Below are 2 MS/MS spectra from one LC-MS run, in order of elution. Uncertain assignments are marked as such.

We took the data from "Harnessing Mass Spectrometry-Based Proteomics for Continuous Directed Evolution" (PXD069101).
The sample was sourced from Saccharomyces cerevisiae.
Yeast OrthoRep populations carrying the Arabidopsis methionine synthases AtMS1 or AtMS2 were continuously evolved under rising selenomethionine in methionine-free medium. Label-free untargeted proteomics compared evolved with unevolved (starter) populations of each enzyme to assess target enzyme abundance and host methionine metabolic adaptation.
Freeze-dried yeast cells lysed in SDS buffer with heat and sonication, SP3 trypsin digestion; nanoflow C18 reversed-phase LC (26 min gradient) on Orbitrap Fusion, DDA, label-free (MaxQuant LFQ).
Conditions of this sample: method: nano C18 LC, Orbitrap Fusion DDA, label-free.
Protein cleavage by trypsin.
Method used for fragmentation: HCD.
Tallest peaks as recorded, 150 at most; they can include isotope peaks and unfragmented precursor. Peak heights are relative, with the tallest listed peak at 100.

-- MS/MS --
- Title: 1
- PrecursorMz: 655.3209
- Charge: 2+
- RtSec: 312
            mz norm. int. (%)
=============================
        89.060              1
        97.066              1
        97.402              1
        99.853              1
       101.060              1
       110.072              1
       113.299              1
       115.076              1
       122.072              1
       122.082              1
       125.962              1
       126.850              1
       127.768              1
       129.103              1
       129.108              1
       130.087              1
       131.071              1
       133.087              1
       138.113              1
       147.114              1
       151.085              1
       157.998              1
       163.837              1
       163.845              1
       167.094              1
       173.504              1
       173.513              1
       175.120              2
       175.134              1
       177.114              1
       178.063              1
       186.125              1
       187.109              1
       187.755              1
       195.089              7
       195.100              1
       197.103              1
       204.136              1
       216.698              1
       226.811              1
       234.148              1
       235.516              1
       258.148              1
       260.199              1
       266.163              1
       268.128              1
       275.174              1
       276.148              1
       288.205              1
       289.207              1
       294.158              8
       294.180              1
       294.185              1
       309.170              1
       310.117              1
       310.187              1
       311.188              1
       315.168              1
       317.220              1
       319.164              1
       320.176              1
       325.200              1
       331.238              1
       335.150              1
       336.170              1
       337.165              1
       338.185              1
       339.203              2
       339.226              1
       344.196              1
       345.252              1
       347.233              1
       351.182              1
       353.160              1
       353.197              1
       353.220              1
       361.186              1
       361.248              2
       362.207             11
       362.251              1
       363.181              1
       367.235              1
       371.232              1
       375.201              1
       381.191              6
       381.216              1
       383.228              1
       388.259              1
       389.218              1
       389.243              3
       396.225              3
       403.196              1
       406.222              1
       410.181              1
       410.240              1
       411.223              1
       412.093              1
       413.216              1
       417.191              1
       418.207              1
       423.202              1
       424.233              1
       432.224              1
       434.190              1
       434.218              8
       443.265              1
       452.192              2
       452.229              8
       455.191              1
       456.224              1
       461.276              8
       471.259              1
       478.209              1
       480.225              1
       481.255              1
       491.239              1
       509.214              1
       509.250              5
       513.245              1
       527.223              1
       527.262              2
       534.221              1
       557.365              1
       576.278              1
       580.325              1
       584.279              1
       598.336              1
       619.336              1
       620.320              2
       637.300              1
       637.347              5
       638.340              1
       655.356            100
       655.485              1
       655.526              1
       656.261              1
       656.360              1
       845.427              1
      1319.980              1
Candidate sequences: no peptide assigned
Measured neutral mass: 1308.627 Da

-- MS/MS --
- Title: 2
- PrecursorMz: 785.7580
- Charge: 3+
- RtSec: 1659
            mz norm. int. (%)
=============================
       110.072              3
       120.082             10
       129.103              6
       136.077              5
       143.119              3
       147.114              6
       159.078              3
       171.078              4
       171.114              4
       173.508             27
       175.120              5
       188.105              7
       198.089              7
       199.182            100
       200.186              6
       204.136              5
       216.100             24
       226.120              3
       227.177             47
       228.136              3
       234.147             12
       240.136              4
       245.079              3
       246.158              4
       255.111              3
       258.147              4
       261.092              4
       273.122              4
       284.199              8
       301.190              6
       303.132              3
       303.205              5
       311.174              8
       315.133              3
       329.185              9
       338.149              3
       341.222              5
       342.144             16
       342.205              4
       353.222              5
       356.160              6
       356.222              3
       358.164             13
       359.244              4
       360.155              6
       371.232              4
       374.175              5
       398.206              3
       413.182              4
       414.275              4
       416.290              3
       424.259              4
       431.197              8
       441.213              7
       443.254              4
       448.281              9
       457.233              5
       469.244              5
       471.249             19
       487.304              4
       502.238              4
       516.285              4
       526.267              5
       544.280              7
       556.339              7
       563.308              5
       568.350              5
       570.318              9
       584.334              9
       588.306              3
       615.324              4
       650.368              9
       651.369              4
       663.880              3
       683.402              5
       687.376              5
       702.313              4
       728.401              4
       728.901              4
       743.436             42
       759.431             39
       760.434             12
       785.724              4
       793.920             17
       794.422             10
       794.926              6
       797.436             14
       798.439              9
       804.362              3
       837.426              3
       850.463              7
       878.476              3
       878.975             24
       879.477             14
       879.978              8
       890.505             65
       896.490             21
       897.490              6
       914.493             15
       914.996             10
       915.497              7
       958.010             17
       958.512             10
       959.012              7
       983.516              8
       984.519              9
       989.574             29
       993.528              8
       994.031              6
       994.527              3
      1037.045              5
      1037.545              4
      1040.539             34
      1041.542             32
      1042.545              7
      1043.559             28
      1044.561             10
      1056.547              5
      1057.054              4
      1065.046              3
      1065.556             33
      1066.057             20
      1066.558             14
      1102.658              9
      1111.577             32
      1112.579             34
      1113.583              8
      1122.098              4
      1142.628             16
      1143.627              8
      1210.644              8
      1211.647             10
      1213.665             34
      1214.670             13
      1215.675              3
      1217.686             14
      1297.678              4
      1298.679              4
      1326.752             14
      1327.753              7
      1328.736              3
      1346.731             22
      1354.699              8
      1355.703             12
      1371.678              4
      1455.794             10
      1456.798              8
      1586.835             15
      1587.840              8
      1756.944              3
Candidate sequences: no peptide assigned
Measured neutral mass: 2354.252 Da
Part of the spectrum fits: LLGSASAGIMEIAVFHPVDTISK/3 at m/z 786.10, with y1 147.114, b2 227.177, y2 234.147, b3 284.199, b4 371.232, y5 563.308, y9 1043.559, y11 1213.665, y14 1586.835